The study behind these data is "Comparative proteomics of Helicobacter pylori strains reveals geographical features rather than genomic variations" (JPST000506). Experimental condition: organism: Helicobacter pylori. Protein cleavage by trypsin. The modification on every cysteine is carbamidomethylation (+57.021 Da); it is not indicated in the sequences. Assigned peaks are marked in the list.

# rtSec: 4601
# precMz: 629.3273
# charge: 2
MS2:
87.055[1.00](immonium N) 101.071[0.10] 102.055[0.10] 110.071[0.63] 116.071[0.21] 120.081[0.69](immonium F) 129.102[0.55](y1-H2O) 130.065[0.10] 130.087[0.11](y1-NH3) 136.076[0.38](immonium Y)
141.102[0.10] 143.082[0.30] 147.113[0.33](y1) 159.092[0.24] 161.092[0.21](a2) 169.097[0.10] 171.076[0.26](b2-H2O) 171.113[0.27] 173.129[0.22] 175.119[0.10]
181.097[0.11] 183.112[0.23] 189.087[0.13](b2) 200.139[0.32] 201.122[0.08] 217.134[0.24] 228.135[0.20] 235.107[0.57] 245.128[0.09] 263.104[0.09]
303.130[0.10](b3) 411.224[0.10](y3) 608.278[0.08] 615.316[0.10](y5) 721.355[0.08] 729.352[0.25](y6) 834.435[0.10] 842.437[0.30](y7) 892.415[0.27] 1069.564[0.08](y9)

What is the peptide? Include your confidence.
STNILNGFYTK
Est. probability: 99%

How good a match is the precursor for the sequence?
Since the calculated m/z is 629.3273, the error works out to 0.0 ppm.